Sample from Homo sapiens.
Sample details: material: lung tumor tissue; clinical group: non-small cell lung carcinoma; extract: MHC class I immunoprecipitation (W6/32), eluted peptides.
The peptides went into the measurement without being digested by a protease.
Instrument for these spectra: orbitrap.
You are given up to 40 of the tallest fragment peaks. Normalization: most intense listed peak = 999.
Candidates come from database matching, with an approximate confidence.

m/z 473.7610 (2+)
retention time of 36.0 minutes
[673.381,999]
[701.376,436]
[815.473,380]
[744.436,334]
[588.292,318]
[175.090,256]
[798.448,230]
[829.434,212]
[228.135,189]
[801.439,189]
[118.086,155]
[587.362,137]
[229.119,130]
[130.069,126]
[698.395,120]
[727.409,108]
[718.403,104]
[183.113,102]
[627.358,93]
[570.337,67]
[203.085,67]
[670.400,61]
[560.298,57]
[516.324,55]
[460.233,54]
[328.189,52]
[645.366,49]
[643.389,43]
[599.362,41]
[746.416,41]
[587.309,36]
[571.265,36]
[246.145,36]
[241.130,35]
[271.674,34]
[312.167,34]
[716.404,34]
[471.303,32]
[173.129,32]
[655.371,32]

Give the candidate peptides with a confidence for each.
MATRAGLQV 99%

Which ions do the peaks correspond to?
  118.086 y1
  175.090 a2
  203.085 b2
  228.135 y2-18
  229.119 y2-17
  246.145 y2
  460.233 b4
  560.298 a6
  571.265 b6-17
  588.292 b6
  643.389 y6
  673.381 a7
  701.376 b7
  727.409 y7-17
  744.436 y7
  798.448 y8-17
  801.439 a8
  815.473 y8
  829.434 b8

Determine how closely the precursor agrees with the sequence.
Referenced to the computed m/z of 473.7606, the error is +0.9 ppm.

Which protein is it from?
Rho-related GTP-binding protein RhoC (RHOC, P08134), residues 173 to 181.

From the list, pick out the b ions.
b2, b4, b6, b7 and b8.